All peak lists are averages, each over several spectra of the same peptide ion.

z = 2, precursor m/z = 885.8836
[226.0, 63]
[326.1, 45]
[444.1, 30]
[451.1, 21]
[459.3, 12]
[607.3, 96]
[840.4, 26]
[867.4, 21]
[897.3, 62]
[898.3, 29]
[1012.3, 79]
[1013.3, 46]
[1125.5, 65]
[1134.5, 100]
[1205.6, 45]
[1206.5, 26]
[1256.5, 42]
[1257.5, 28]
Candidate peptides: {"GQNGSAMIDGSESFDGAK": "probable"}
Mods: none
Calculated mass: 1769.7526 Da
Explained intensity: 60%
Bonds covered: 6 of 17
Stretches of unproven order: G1-S5, S11-K18
Labelled peaks: 840.4 [y8], 897.3 [y9], 1012.3 [y10], 1125.5 [y11], 1256.5 [y12], 444.1 [b5], 607.3 [y6-NH3], 898.3 [y9 isotope], 1013.3 [y10 isotope], 1257.5 [y12 isotope]

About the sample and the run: Derived from Zea mays. The experiment used HCD for fragmentation. Low-resolution MS/MS; allow 0.5 m/z on fragment masses.